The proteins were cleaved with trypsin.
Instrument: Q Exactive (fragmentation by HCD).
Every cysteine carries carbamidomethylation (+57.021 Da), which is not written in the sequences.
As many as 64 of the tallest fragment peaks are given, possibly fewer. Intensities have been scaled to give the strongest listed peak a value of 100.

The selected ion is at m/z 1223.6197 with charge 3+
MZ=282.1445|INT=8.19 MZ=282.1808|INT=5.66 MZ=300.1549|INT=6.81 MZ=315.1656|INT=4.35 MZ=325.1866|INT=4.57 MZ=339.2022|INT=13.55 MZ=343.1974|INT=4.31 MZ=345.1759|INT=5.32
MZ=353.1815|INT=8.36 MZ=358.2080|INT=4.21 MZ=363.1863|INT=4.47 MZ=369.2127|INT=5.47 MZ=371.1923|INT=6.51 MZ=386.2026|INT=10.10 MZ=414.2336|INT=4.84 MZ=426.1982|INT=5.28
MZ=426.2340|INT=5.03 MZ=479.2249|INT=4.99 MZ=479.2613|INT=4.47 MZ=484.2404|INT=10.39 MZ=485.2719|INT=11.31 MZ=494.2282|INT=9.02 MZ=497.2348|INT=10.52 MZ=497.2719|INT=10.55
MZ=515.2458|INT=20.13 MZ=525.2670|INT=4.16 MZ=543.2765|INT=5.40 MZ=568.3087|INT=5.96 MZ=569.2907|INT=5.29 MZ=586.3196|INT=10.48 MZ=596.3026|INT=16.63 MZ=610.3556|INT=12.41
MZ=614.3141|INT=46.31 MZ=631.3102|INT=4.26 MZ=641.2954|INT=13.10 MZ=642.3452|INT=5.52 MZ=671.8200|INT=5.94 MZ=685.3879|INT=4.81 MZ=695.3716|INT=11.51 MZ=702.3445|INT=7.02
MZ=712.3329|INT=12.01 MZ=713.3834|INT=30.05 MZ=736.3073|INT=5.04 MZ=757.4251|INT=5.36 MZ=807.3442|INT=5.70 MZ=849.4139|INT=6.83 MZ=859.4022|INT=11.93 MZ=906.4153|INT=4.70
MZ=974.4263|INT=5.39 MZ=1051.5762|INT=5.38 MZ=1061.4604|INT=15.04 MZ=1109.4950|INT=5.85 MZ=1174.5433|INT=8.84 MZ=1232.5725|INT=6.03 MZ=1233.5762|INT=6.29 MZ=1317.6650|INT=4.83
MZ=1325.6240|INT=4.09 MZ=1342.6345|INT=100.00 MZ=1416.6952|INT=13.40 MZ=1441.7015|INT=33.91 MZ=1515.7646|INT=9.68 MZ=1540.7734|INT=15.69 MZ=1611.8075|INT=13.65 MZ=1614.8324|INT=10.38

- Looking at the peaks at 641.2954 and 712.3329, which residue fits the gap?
  The interval measures 71.0375 and matches alanine (A), residue mass 71.0371.

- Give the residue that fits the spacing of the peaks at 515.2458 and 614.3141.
  Gap: 99.0683 | Match: valine (V) | Residue mass: 99.0684

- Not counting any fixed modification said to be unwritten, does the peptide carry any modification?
  The answer is no.

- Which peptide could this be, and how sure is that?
  EVAASGVVPQISAIFGSCGGGLAVVPALSDFAFMESK
Estimated confidence: 99%
Other possibilities: nothing close

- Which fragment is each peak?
  b3-H2O+: 282.1445
int PAL: 282.1808
b3+: 300.1549
int ASGV: 315.1656
int VPQ: 325.1866
int PQI: 339.2022
a4+: 343.1974
y3-H2O+: 345.1759
b4-H2O+: 353.1815
y3+: 363.1863
int PALS: 369.2127
b4+: 371.1923
int PQIS: 426.2340
int PALSD: 484.2404
y4+: 494.2282
b6-H2O+: 497.2348
int PQISA: 497.2719
b6+: 515.2458
a7+: 586.3196
b7-H2O+: 596.3026
int PQISAI: 610.3556
b7+: 614.3141
int PALSDF: 631.3102
y5+: 641.2954
y12++: 671.8200
a8+: 685.3879
b8-H2O+: 695.3716
y6+: 712.3329
b8+: 713.3834
y7+: 859.4022
y8+: 974.4263
b11+: 1051.5762
y9+: 1061.4604
y10+: 1174.5433
y12+: 1342.6345
y13+: 1441.7015
y14+: 1540.7734
y15+: 1611.8075

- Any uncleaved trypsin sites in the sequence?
  No missed cleavages.

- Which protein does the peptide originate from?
  Carboxyl transferase domain protein (ROSINTL182_07990, C7GDI9), residues 142 to 178; the same sequence is also encoded elsewhere (other genes: 1).

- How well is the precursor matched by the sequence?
  That is an error of +2.9 ppm, since the calculated m/z is 1223.6161.

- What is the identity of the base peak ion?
  m/z 1342.6345 corresponds to y12+, i.e. the last 12 residues (PALSDFAFMESK), charge 1+.